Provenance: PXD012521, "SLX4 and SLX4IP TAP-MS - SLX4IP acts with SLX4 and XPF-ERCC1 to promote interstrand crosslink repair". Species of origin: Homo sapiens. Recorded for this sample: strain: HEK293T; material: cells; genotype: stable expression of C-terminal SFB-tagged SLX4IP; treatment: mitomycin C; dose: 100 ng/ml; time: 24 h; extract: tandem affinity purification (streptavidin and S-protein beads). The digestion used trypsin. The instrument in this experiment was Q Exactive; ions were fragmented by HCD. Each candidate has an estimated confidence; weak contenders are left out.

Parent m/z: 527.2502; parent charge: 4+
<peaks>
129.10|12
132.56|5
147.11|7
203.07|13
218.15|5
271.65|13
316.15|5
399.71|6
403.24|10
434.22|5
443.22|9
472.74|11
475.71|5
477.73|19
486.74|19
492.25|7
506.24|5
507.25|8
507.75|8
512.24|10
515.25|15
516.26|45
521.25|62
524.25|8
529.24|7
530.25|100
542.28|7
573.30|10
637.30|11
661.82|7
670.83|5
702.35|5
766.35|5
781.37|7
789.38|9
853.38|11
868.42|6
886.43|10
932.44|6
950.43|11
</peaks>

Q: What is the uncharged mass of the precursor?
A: Taking the proton mass 1.00728 off the m/z and then multiplying by 4 gives 2104.972 Da.

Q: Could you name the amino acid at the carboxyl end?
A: K = lysine.

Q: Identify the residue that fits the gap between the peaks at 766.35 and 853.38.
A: The observed gap, 87.03, agrees with the residue mass of serine (S), 87.03.

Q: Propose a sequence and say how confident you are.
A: RRNDGQASSSPPSESM[Oxidation]GQAK (firm)

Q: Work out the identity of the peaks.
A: y1 at 147.11, y2 at 218.15, y4 at 403.24, y6 at 637.30, y7 at 766.35, y8 at 853.38, y9 at 950.43, y9^2 at 475.71, y10^2 at 524.25, b4 at 542.28, b4^2 at 271.65, b7^2 at 399.71, b8^2 at 443.22, b9^2 at 486.74, b10^2 at 530.25, b13^2 at 670.83, y1-H2O at 129.10, y6-CH4SO at 573.30, y7-CH4SO at 702.35, y8-CH4SO at 789.38, y9-CH4SO at 886.43, y10-CH4SO^2 at 492.25, y10-H2O^2 at 515.25, b7-NH3 at 781.37, b8-H2O^2 at 434.22, b9-H2O^2 at 477.73, b10-H2O^2 at 521.25, b13-H2O^2 at 661.82

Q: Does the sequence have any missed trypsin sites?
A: Cleavage did not occur after R1 and R2; the total is 2.

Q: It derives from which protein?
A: Protein SLX4IP (SLX4IP, Q5VYV7), residues 204 to 223.

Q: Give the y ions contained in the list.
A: y1, y2, y4, y6, y7, y8, y9 and y10.